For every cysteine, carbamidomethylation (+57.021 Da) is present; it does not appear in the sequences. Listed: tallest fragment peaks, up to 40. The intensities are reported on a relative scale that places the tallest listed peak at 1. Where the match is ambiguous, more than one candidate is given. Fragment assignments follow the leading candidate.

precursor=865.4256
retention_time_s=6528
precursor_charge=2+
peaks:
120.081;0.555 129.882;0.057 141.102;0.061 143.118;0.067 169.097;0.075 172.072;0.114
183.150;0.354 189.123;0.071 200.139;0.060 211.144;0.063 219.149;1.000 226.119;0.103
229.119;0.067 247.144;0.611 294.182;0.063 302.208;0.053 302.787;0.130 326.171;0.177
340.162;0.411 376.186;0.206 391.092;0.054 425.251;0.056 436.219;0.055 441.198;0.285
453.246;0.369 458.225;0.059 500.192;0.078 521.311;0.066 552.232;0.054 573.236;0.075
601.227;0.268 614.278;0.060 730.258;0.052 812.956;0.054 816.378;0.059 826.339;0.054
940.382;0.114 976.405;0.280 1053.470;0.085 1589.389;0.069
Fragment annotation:
189.12  y2 +GL
302.21  y3 +I
247.14  b2 +FV
376.19  b3 +E
816.38  b7
976.41  b8 +C
219.15  a2
141.10  PA-CO internal
169.10  PA internal
172.07  GN internal
183.15  PI-CO internal
211.14  PI internal
226.12  PAG internal
229.12  VE internal
326.17  VEP internal
340.16  PAGN internal
391.09  DDC internal
441.20  PIDD internal
453.25  PAGNI internal
601.23  PIDDC internal
120.08  immonium F
Sequence: FVEPIDDCPAGNIIGL
Probability: 90%
Lower-ranked matches: n/a
Modifications: only the fixed ones
Calculated mass: 1728.8393 Da
Mass error: -1.5 ppm
Explained intensity: 80%
Cleavages seen: 6 of 15
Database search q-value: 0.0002
From protein: Elongation factor 2 (EFT1, P32324)
Position in protein: 441-456
Protein's organism: Saccharomyces cerevisiae
Observed mass: 1728.837 Da
Order not shown by the fragments: F1-V2, P4-D7, P9-I13, G15-L16

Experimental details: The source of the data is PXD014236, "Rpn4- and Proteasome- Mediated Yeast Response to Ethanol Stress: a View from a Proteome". The sample originates from Saccharomyces cerevisiae. Recorded for this sample: medium: YPD. Enzyme used for proteolysis: trypsin. Instrument: Q Exactive HF.